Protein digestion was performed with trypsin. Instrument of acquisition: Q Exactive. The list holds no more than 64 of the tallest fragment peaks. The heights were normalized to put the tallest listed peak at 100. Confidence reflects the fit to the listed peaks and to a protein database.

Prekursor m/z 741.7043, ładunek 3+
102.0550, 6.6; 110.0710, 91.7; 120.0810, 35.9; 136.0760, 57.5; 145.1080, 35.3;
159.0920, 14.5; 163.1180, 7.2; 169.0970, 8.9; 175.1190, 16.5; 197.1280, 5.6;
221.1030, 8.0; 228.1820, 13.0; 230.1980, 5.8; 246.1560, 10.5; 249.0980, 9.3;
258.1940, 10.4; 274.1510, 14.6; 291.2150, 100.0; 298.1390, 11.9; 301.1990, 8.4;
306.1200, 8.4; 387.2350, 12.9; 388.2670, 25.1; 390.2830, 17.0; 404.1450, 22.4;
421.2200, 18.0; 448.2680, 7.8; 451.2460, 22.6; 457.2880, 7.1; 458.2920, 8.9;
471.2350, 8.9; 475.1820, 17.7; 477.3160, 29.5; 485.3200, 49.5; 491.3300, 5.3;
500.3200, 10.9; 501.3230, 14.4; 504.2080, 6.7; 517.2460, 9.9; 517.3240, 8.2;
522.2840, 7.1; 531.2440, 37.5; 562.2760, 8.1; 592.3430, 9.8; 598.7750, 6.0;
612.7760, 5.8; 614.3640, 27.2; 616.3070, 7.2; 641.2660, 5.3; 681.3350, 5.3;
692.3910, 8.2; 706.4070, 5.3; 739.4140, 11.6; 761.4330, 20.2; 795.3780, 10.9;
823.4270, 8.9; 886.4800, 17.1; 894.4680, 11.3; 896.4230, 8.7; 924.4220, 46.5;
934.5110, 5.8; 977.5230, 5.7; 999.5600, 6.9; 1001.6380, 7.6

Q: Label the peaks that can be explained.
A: 102.0550 [E immonium] | 110.0710 [H immonium] | 120.0810 [F immonium] | 136.0760 [Y immonium] | 145.1080 [intact tag] | 246.1560 [a1] | 274.1510 [b1] | 291.2150 [y1] | 390.2830 [y2] | 421.2200 [b2] | 477.3160 [y3] | 504.2080 [int(PYGGE)] | 531.2440 [b8^2] | 592.3430 [y4] | 612.7760 [b9^2] | 641.2660 [int(PYGGEH)] | 681.3350 [b4] | 739.4140 [y5] | 795.3780 [b6] | 886.4800 [y6] | 896.4230 [a7] | 924.4220 [b7] | 999.5600 [y7]

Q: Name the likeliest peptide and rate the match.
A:
1) (+144.10)-EFPYGGEHYIFFDSVK(+144.10) (high, 99%)